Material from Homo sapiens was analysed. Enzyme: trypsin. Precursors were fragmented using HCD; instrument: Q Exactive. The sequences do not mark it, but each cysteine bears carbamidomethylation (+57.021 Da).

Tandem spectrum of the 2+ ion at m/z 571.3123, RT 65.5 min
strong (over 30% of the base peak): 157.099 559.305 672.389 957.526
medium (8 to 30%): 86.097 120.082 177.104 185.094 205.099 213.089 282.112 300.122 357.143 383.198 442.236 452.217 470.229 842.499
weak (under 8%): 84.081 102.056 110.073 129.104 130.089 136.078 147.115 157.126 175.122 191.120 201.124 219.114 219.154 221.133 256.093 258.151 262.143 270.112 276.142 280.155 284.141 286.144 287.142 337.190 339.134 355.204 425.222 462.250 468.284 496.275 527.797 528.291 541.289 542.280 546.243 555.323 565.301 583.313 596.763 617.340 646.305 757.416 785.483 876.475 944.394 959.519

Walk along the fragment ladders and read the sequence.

Precursor neutral mass is 1140.610 Da (m/z 571.3123, charge state 2+).

y series | from C-terminus | start H2O + H+ (19.018):
y1 175.122: +156.104 = R
y3 462.250: +287.128 = a gap, perhaps M + R, or T + W
y4 559.305: +97.055 = P
y5 672.389: +113.084 = L/I
y6 785.483: +113.094 = L/I
y7 842.499: +57.016 = G
y8 957.526: +115.027 = D
Mass difference, last y ion to MH+: 184.09 = a gap, perhaps P + S

From the N-terminus, the b series, with one proton (1.007) as its origin:
b2 185.094: +184.087 = a gap, perhaps P + S
b3 300.122: +115.028 = D
b4 357.143: +57.021 = G
b5 470.229: +113.086 = L/I
b6 583.313: +113.084 = L/I

Together the steps give <gap 184.087>DGLLP<gap 287.128>R, with each open stretch written as its mass. Read L as L or I.

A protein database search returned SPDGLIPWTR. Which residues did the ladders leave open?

184.087 = SP (calculated 184.085)
287.128 = WT (calculated 287.127)
Peptide mass: 1140.593 Da (calculated).

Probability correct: 99%
What each peak is: imm. L/I (86.097), a2 (157.099), y1 (175.122), b2 (185.094), internal PD (213.089), internal PDG (270.112), b3-H2O (282.112), internal PW (284.141), internal DGL (286.144), b3 (300.122), b4-H2O (339.134), b4 (357.143), internal PDGL (383.198), a5 (442.236), b5-H2O (452.217), y3 (462.250), b5 (470.229), y9²⁺ (527.797), y4-H2O (541.289), y4-NH3 (542.280), a6 (555.323), y4 (559.305), b6-H2O (565.301), b6 (583.313), y5 (672.389), y6 (785.483), y7 (842.499), y8 (957.526)